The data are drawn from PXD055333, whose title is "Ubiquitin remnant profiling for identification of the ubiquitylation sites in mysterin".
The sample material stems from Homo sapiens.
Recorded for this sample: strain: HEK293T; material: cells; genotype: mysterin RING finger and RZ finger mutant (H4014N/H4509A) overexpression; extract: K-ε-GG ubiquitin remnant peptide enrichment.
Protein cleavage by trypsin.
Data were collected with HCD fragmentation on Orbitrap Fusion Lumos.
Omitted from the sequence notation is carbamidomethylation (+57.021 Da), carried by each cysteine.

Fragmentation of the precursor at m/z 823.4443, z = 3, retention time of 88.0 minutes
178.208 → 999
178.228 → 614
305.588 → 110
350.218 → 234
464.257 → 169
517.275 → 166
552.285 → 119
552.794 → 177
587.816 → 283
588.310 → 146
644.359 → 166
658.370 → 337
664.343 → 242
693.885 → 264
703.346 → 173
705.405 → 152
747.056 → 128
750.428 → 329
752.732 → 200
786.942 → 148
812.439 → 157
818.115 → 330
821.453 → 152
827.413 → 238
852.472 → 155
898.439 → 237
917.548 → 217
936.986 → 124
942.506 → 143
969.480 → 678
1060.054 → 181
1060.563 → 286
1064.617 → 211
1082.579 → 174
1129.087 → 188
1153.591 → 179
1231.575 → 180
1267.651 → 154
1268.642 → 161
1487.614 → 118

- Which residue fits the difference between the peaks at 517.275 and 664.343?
  A residue mass of 147.068, that of phenylalanine (F), matches the observed gap of 147.068.

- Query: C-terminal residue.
  K, that is, lysine.

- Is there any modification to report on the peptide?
  Negative.

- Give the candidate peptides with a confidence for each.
  - VLHNQLVLFHNAIAAYFAGNQK - 99%

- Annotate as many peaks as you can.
  * 350.218 = b3
* 464.257 = b4
* 517.275 = y5
* 658.370 = b11^2
* 664.343 = y6
* 693.885 = b12^2
* 705.405 = b6
* 750.428 = b13^2
* 752.732 = y20^3
* 821.453 = b15^2
* 827.413 = y7
* 898.439 = y8
* 917.548 = b8
* 969.480 = y9
* 1060.054 = y19^2
* 1060.563 = y19^2+i
* 1064.617 = b9
* 1082.579 = y10
* 1153.591 = y11
* 1267.651 = y12